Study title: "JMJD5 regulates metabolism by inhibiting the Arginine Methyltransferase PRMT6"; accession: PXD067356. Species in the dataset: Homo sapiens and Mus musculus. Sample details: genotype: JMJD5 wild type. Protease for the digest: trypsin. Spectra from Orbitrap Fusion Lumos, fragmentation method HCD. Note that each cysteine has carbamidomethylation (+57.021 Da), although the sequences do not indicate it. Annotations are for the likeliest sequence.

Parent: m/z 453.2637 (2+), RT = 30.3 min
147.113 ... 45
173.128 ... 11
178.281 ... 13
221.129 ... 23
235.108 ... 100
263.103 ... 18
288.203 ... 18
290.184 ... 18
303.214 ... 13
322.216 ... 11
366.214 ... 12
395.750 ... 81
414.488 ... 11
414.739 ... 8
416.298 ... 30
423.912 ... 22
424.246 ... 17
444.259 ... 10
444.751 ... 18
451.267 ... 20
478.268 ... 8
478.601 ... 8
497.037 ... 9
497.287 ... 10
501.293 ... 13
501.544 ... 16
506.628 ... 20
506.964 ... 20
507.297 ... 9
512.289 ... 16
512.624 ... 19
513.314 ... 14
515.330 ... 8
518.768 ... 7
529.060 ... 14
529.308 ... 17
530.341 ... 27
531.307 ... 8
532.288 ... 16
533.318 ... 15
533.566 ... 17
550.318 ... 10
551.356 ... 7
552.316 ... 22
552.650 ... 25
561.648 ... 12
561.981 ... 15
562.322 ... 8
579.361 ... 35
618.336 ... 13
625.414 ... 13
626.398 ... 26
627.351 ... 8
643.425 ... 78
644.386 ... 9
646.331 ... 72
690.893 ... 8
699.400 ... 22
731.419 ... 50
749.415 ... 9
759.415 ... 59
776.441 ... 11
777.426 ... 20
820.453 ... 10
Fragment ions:
y1	147.113
y4	530.341
y5	643.425
y5++	322.216
y6++	395.750
b2	263.103
b4	532.288
b5	646.331
b6	759.415
y4-NH3	513.314
y5-NH3	626.398
a2	235.108
a5	618.336
a6	731.419
precursor-H2O++	444.259
precursor-NH3++	444.751
internal FLRN	531.307
First choice: DFLRNLK - high
Modifications: none; Molecular formula: C41H68N12O11; Calculated mass: 904.5131 Da; Error: -0.2 ppm; Intensity explained: 48%; Measured neutral mass: 904.513 Da; Residues the ladder does not order: none